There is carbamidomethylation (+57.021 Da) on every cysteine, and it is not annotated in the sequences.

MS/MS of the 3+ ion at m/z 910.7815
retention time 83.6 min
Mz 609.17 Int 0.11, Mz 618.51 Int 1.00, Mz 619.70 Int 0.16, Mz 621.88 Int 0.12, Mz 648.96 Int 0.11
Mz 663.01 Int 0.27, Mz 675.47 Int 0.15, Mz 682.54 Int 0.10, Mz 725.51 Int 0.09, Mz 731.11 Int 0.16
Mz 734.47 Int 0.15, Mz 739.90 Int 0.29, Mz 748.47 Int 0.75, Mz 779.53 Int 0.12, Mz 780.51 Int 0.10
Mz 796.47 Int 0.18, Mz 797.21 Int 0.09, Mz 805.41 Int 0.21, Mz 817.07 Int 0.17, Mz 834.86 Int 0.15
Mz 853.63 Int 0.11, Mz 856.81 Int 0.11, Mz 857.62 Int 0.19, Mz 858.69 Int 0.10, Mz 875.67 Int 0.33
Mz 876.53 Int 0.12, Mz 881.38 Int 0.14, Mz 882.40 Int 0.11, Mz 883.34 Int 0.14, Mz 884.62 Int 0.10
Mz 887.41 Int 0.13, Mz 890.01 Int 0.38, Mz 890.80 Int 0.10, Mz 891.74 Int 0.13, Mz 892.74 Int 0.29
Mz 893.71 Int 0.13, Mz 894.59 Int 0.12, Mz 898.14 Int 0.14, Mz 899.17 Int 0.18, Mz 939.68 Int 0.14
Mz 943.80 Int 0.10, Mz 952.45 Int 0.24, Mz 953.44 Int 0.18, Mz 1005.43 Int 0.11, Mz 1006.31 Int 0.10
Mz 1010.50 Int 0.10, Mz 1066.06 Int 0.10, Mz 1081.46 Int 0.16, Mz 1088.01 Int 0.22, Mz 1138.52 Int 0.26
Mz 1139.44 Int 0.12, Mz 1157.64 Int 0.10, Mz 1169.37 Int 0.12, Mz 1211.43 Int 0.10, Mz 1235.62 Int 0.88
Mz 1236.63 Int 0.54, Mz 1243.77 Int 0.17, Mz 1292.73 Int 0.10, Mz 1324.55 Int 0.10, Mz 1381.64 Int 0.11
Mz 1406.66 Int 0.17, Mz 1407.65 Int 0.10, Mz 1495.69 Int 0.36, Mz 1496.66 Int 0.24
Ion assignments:
805.41	y7+
952.45	y8+
1081.46	y9+
1138.52	y10+
1235.62	y11+
618.51	y11++
675.47	y12++
1406.66	y13+
939.68	y17++
1243.77	y23++
1211.43	b11+
1324.55	b12+
663.01	b12++
1381.64	b13+
1495.69	b14+
748.47	b14++
890.01	b17++
1292.73	b24++
953.44	y8+ isotope
1139.44	y10+ isotope
1236.63	y11+ isotope
1407.65	y13+ isotope
1496.66	b14+ isotope
Possible peptides:
- LMEGEHVGPFNLGNPGEFTMLELAK [probable]
- LMEGDHIGPFNLGNPGEFTMLELAK [outside chance]
PTMs: none
Elemental formula: C122H188N30O37S2
Monoisotopic mass: 2729.3193 Da
Bonds covered: 11 of 24

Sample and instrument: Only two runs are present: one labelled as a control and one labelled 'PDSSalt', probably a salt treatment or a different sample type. Proteolysis: trypsin. For these spectra the fragmentation method was CID. The fragment scans are low resolution (about ±0.5 m/z).